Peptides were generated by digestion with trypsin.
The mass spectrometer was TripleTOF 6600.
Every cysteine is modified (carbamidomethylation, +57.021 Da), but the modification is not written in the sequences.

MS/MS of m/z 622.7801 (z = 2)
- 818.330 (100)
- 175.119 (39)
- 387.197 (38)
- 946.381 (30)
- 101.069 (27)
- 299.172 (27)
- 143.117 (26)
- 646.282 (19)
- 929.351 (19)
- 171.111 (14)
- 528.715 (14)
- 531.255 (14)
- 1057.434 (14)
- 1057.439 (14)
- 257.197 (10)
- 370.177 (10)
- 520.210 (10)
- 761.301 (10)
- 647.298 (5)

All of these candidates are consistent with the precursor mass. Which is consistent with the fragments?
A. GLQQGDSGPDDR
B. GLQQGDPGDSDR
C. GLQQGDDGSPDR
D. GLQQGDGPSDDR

C
b and y ion matches: 7 for A, 7 for B, 9 for C and 7 for D.

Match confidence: secure
Matched peaks: y(1) = 175.119; y(3) = 387.197; y(5) = 531.255; y(6) = 646.282; y(7) = 761.301; y(8) = 818.330; y(9) = 946.381; b(2) = 171.111; b(3) = 299.172; y(3)-NH3 = 370.177; y(9)-NH3 = 929.351; y(10)-NH3 = 1057.434; y(10)-H2O^2+ = 528.715; a(2) = 143.117; Q immonium = 101.069